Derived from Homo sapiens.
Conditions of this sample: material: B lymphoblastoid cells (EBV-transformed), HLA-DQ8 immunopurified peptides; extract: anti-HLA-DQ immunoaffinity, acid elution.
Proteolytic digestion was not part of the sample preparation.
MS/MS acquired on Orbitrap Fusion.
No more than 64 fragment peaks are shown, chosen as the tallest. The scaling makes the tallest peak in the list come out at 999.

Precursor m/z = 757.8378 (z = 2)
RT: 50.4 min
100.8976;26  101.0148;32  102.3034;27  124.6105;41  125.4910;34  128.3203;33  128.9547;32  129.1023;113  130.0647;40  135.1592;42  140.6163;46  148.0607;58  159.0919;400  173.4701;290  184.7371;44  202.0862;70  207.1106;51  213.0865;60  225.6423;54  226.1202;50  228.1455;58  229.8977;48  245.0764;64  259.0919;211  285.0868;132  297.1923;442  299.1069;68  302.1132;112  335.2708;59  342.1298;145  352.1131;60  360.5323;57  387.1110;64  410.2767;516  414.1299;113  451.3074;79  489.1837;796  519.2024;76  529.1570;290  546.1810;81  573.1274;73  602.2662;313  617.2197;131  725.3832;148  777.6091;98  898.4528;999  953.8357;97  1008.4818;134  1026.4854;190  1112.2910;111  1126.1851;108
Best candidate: WDEDAPAKIPDEE
Match confidence: 0.99
Mods: none
Calculated mass: 1513.6573 Da
Error: +2.5 ppm
Intensity explained: 63%
Backbone bonds with an ion: 6 of 12
Protein: Calnexin (CANX, P27824)
Position in protein: 304-316
Observed mass: 1513.661 Da
Fragment annotation:
898.4528,y8
489.1837,y4
410.2767,int PAKI
297.1923,int PAK
159.0919,W immonium
602.2662,y5
259.0919,y2-18
1026.4854,b9
342.1298,int PDE
1008.4818,b9-18
617.2197,b5
302.1132,b2
546.1810,b4
245.0764,int DE
213.0865,int PD
148.0607,y1